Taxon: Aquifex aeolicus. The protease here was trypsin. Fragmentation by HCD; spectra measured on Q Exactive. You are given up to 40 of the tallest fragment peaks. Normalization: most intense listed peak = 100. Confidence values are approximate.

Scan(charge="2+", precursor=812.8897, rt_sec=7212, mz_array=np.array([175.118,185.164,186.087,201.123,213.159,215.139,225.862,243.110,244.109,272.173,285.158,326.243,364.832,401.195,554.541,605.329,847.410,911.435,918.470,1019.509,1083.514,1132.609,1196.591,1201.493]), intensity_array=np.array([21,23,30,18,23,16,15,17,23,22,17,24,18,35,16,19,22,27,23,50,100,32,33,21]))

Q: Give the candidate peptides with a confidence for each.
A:
#1 GQGWITAEYSM[Oxidation]LPR | 95%

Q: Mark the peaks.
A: [(1083.514, "y9+"), (1019.509, "y9-CH4SO+"), (1196.591, "y10+"), (186.087, "b2+"), (911.435, "y7+"), (918.470, "y8-CH4SO+"), (272.173, "y2+"), (175.118, "y1+"), (243.110, "b3+")]